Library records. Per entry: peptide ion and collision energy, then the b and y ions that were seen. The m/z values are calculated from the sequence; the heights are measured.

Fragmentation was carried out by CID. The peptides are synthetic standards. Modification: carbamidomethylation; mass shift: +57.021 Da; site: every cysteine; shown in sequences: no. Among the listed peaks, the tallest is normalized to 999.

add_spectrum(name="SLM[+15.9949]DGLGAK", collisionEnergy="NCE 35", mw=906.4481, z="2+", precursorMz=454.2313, mz=np.array([147.113, 201.123, 218.150, 275.171, 348.159, 354.173, 388.255, 410.715, 445.277, 463.186, 560.304, 633.291, 690.313, 707.339, 761.350]), intensity=np.array([30, 230, 10, 80, 60, 270, 20, 110, 350, 20, 260, 30, 10, 999, 30]), annotation=["y1", "b2", "y2", "y3", "b3", "y7²⁺", "y4", "y8²⁺", "y5", "b4", "y6", "b6", "b7", "y7", "b8"])

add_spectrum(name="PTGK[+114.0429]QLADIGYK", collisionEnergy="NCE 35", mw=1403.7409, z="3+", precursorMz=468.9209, mz=np.array([147.113, 199.108, 249.637, 256.129, 298.158, 310.176, 313.666, 333.676, 367.198, 370.208, 390.219, 405.727, 454.248, 480.282, 498.267, 519.783, 548.293, 575.317, 595.309, 603.828, 626.326, 629.825, 654.351, 666.346, 739.410, 779.430, 907.488, 925.474]), intensity=np.array([20, 50, 50, 20, 10, 30, 300, 50, 240, 589, 160, 420, 140, 260, 80, 120, 30, 20, 779, 120, 200, 30, 70, 999, 40, 340, 20, 10]), annotation=["y1", "b2", "b4²⁺", "b3", "y5²⁺", "y2", "b5²⁺", "y6²⁺", "y3", "b6²⁺", "y7²⁺", "b7²⁺", "y8²⁺", "y4", "b4", "b9²⁺", "b10²⁺", "y9²⁺", "y5", "y10²⁺", "b5", "b11²⁺", "y11²⁺", "y6", "b6", "y7", "y8", "b8"])

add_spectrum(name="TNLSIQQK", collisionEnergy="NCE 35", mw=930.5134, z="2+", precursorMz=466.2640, mz=np.array([147.113, 216.098, 275.171, 329.182, 358.719, 403.230, 416.214, 516.314, 529.298, 603.346, 657.357, 716.430, 785.415, 830.473]), intensity=np.array([62, 711, 82, 360, 72, 216, 144, 340, 41, 999, 31, 865, 62, 21]), annotation=["y1", "b2", "y2", "b3", "y6²⁺", "y3", "b4", "y4", "b5", "y5", "b6", "y6", "b7", "y7"])

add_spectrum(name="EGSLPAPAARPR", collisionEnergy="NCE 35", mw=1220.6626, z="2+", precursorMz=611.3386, mz=np.array([272.172, 274.103, 334.204, 369.722, 418.248, 474.791, 475.756, 499.310, 518.307, 546.817, 555.277, 570.347, 667.400, 738.437, 794.404, 835.490, 950.505, 1047.558]), intensity=np.array([70, 70, 186, 46, 465, 93, 23, 23, 70, 999, 70, 46, 279, 70, 46, 372, 70, 23]), annotation=["y2", "b3", "y6²⁺", "y7²⁺", "y8²⁺", "y9²⁺", "b10²⁺", "y4", "y10²⁺", "y11²⁺", "b6", "y5", "y6", "y7", "b9", "y8", "b10", "b11"])

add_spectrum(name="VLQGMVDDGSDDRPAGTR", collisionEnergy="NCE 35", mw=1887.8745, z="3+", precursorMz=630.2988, mz=np.array([213.160, 329.193, 341.218, 386.707, 398.240, 444.220, 487.736, 501.278, 516.247, 529.280, 573.760, 657.379, 680.808, 694.809, 743.376, 746.328, 772.406, 774.839, 838.868, 857.889, 858.403, 895.410, 915.424]), intensity=np.array([50, 30, 70, 80, 20, 10, 20, 60, 140, 50, 100, 10, 320, 20, 10, 140, 10, 999, 599, 10, 20, 30, 10]), annotation=["b2", "y6²⁺", "b3", "y7²⁺", "b4", "y8²⁺", "y9²⁺", "y5", "y10²⁺", "b5", "y11²⁺", "y6", "y13²⁺", "b13²⁺", "b7", "y14²⁺", "y7", "y15²⁺", "y16²⁺", "b17²⁺", "b8", "y17²⁺", "b9"])

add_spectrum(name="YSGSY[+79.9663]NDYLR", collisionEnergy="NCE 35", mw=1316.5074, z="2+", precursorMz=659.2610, mz=np.array([251.103, 288.203, 395.156, 451.266, 505.703, 534.213, 566.293, 577.729, 638.186, 680.336, 752.229, 867.256, 923.366, 1010.398, 1030.319, 1067.419, 1143.403, 1154.451]), intensity=np.array([100, 90, 30, 200, 70, 999, 90, 539, 40, 140, 30, 100, 250, 150, 30, 609, 60, 100]), annotation=["b2", "y2", "b4", "y3", "y7²⁺", "y8²⁺", "y4", "y9²⁺", "b5", "y5", "b6", "b7", "y6", "y7", "b8", "y8", "b9", "y9"])

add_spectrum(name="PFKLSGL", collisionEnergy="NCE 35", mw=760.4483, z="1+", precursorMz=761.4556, mz=np.array([245.128, 276.155, 373.223, 389.239, 486.307, 517.334, 573.340, 630.361, 664.403]), intensity=np.array([120, 40, 450, 30, 999, 410, 579, 460, 70]), annotation=["b2", "y3", "b3", "y4", "b4", "y5", "b5", "b6", "y6"])

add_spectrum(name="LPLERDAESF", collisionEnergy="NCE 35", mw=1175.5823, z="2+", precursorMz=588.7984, mz=np.array([166.086, 211.144, 253.118, 324.228, 382.161, 398.222, 453.271, 462.743, 483.730, 506.259, 532.256, 609.372, 724.399, 795.436, 853.369, 924.479, 966.453, 1011.511, 1063.505]), intensity=np.array([20, 50, 220, 20, 10, 10, 50, 110, 70, 290, 999, 30, 120, 100, 120, 380, 210, 100, 80]), annotation=["y1", "b2", "y2", "b3", "y3", "b7²⁺", "b4", "b8²⁺", "y8²⁺", "b9²⁺", "y9²⁺", "b5", "b6", "b7", "y7", "b8", "y8", "b9", "y9"])

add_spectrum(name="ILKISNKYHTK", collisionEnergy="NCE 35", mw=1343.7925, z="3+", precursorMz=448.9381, mz=np.array([227.175, 248.160, 274.645, 338.692, 355.270, 385.219, 399.266, 439.230, 468.354, 495.772, 548.283, 549.327, 559.819, 599.851, 616.362, 877.453, 990.537]), intensity=np.array([90, 20, 20, 10, 10, 30, 20, 30, 20, 110, 80, 90, 999, 60, 270, 10, 10]), annotation=["b2", "y2", "y4²⁺", "y5²⁺", "b3", "y3", "b7²⁺", "y7²⁺", "b4", "y8²⁺", "y4", "b9²⁺", "y9²⁺", "b10²⁺", "y10²⁺", "y7", "y8"])

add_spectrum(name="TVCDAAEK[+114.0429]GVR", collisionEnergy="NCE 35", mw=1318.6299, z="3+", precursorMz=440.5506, mz=np.array([175.119, 201.123, 287.177, 331.209, 387.217, 422.735, 480.249, 547.218, 560.264, 573.347, 609.798, 702.389]), intensity=np.array([10, 70, 20, 60, 20, 50, 30, 10, 999, 30, 20, 10]), annotation=["y1", "b2", "y4²⁺", "y3", "y6²⁺", "y7²⁺", "y8²⁺", "b5", "y9²⁺", "y4", "y10²⁺", "y5"])

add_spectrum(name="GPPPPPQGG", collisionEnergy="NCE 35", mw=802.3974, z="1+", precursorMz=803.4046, mz=np.array([358.172, 455.225, 552.278, 649.330, 671.351, 728.373]), intensity=np.array([20, 220, 110, 999, 60, 30]), annotation=["y4", "y5", "y6", "y7", "b7", "b8"])

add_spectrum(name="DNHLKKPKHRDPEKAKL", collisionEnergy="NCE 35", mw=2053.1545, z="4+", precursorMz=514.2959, mz=np.array([230.077, 260.197, 343.216, 365.209, 367.136, 368.709, 407.907, 418.911, 440.258, 457.253, 459.329, 480.220, 482.956, 525.654, 532.618, 547.309, 563.349, 575.317, 588.372, 598.996, 608.315, 609.035, 611.357, 627.863, 659.883, 685.424, 723.931, 736.410, 787.978, 862.471, 897.990]), intensity=np.array([22, 11, 187, 22, 55, 44, 11, 110, 176, 999, 44, 55, 121, 77, 22, 88, 176, 11, 11, 44, 22, 406, 22, 33, 209, 472, 22, 22, 22, 11, 11]), annotation=["b2", "y2", "y6²⁺", "y9³⁺", "b3", "b6²⁺", "y10³⁺", "b10³⁺", "y11³⁺", "b11³⁺", "y4", "b4", "y12³⁺", "y13³⁺", "b13³⁺", "y9²⁺", "y14³⁺", "b14³⁺", "y5", "b15³⁺", "b5", "y15³⁺", "y10²⁺", "b10²⁺", "y11²⁺", "y6", "y12²⁺", "b6", "y13²⁺", "b14²⁺", "b15²⁺"])

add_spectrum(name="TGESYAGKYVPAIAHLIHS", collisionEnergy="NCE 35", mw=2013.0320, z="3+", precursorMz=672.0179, mz=np.array([235.142, 243.109, 288.119, 303.672, 339.190, 356.193, 375.151, 395.732, 397.688, 431.251, 469.277, 479.777, 528.753, 529.311, 538.214, 577.280, 606.336, 609.251, 610.843, 612.798, 677.373, 703.401, 704.859, 738.920, 773.388, 790.457, 794.368, 820.451, 829.930, 861.494, 863.967, 886.473, 928.489, 955.002, 956.999, 957.431, 958.547, 1056.500, 1057.615, 1220.679, 1224.589, 1337.674, 1408.711]), intensity=np.array([20, 60, 40, 60, 60, 70, 30, 80, 20, 30, 80, 589, 60, 100, 40, 80, 370, 90, 130, 80, 120, 140, 70, 220, 180, 190, 100, 190, 340, 140, 320, 719, 70, 70, 50, 330, 999, 569, 360, 10, 70, 30, 30]), annotation=["y4²⁺", "y2", "b3", "y5²⁺", "y6²⁺", "y3", "b4", "y7²⁺", "b8²⁺", "y8²⁺", "y4", "y9²⁺", "b10²⁺", "y10²⁺", "b5", "b11²⁺", "y5", "b6", "y11²⁺", "b12²⁺", "y6", "y13²⁺", "b14²⁺", "y14²⁺", "b15²⁺", "y7", "b8", "y15²⁺", "b16²⁺", "y8", "y16²⁺", "b17²⁺", "y17²⁺", "b18²⁺", "y18²⁺", "b9", "y9", "b10", "y10", "y11", "b12", "b13", "b14"])